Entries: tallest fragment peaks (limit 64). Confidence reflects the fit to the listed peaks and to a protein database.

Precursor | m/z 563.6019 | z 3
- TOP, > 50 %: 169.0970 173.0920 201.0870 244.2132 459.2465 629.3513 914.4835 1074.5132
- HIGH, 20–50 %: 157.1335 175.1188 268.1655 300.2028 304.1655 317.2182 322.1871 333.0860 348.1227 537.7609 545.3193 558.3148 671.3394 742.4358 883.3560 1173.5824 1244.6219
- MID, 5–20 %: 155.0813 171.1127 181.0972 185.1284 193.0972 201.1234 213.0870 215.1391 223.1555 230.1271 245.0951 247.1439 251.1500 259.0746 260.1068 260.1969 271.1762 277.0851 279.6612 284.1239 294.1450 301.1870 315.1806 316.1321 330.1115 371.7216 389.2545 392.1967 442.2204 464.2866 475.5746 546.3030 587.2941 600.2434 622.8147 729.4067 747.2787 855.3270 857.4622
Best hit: AEM(ox)PAVC(cam)GDIAVHFR
Chance of being right: 0.99
Close rivals: none in contention
Modifications: oxidation on M3 and carbamidomethylation on C7
Formula: C72H113N21O22S2
Monoisotopic mass: 1687.7810 Da
Error: +1.7 ppm
Share of listed intensity explained: 73%
Backbone bonds with an ion: 13 of 14
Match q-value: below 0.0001
From protein: Uncharacterized protein (EHI_083620, C4M946)
Observed mass: 1687.784 Da
Residues the ladder does not order: A1-E2
Matched peaks: internal IA-CO = 157.1335; internal PA = 169.0970; internal AV = 171.1127; a2 = 173.0920; y1 = 175.1188; internal IA = 185.1284; b2 = 201.0870; y3++ = 230.1271; internal M(ox)P = 245.0951; internal EM(ox)-H2O = 259.0746; internal VC(cam) = 260.1068; internal PAV = 268.1655; internal EM(ox) = 277.0851; y4++ = 279.6612; b3-CH4SO = 284.1239; y5++ = 315.1806; internal M(ox)PA = 316.1321; y2 = 322.1871; b3-H2O = 330.1115; internal C(cam)GD = 333.0860; b3 = 348.1227; y6++ = 371.7216; y3-NH3 = 442.2204; y3 = 459.2465; y9++ = 537.7609; y4 = 558.3148; y10++ = 587.2941; internal PAVC(cam)GD = 600.2434; y11++ = 622.8147; y5 = 629.3513; y12++ = 671.3394; y6 = 742.4358; y7 = 857.4622; b9-CH4SO = 883.3560; y8 = 914.4835; y9 = 1074.5132; y10 = 1173.5824; y11 = 1244.6219

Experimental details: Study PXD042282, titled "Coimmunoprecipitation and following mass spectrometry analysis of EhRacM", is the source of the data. Species: Entamoeba histolytica HM-1:IMSS. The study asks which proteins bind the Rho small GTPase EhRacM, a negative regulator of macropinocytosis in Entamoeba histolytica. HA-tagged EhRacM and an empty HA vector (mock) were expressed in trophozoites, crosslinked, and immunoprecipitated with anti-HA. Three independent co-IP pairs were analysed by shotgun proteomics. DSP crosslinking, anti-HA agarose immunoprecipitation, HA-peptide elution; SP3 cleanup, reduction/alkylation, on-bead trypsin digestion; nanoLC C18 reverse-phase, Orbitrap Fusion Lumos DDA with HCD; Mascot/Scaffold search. Conditions of this sample: strain: HM-1:IMSS; material: trophozoites; genotype: empty vector (pEhEx-HA mock); treatment: DSP crosslinking; medium: BIS medium; extract: anti-HA co-immunoprecipitation eluate. Enzymatic digestion was performed using trypsin. Instrument | Orbitrap Fusion Lumos.